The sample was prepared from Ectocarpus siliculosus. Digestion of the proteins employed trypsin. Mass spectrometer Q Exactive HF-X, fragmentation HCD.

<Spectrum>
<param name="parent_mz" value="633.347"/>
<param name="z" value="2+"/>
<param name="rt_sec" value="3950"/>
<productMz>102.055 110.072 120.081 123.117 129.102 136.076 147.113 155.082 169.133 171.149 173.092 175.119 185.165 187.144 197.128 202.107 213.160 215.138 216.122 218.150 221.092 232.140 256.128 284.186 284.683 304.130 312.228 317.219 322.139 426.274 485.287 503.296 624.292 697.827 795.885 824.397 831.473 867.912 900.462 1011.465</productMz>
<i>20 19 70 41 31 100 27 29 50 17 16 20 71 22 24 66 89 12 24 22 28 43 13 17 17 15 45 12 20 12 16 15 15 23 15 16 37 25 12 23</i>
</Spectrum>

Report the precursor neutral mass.
First m/z − 1.00728, then × 2: 1264.679 Da.

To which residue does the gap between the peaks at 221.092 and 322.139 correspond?
Gap 101.047: threonine (T), residue mass 101.048.

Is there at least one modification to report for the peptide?
Nope.

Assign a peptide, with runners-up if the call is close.
YGTITNLWVAK - confident

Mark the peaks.
129.102 = y1-H2O; 136.076 = imm Y; 147.113 = y1; 218.150 = y2; 221.092 = b2; 304.130 = b3-H2O; 317.219 = y3; 322.139 = b3; 485.287 = y4-H2O; 503.296 = y4; 831.473 = y7

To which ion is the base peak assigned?
The signal at m/z 136.076 corresponds to imm Y, namely the immonium ion of tyrosine.

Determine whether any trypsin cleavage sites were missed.
No.